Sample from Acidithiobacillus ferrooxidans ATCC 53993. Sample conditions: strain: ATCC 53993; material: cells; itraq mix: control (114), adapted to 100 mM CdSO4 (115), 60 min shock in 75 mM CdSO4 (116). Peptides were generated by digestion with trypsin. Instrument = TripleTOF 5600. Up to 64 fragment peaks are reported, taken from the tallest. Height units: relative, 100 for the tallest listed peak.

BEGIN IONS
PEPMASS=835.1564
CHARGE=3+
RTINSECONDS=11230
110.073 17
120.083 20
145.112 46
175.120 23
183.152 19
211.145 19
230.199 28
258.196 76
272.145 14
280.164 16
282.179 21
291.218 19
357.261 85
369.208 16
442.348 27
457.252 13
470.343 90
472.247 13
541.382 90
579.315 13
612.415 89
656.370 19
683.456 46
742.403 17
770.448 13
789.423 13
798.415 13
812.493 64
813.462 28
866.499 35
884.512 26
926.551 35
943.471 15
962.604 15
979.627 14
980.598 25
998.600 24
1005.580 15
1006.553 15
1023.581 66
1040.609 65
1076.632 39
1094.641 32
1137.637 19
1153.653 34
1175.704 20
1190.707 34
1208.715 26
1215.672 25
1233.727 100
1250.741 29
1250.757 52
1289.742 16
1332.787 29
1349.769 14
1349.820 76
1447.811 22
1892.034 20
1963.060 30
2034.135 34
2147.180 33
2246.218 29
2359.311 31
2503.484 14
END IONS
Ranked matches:
* [+144.1021]-LVLAAAENLDVPLPLASLLRDR	firm
Modifications: an iTRAQ 4-plex tag on the N-terminus | Formula: C110[13C]3H195N30[15N]O32 | Monoisotopic mass: 2502.4655 Da | Mass error: -7.3 ppm | Backbone bonds with an ion: 13 of 21 | From protein: NAD(P)-dependent oxidoreductase (DN052_07925, A0A2W1KPB3) | Protein positions: 243-264 | Species: Acidithiobacillus ferrooxidans | Precursor neutral mass: 2502.447 Da
Interpreted peaks: 175.120 is y1, 280.164 is y4++, 1040.609 is y9, 1250.757 is y11, 1349.820 is y12, 1892.034 is y17, 1963.060 is y18, 2034.135 is y19, 2147.180 is y20, 258.196 is b1, 357.261 is b2, 470.343 is b3, 541.382 is b4, 612.415 is b5, 683.456 is b6, 812.493 is b7, 926.551 is b8, 813.462 is y7-NH3, 1023.581 is y9-NH3, 1233.727 is y11-NH3, 1447.811 is y13-NH3, 1137.637 is b10-NH3, 1332.787 is b12-H2O, 230.199 is a1, 442.348 is a3, 211.145 is int PL, 282.179 is int PLA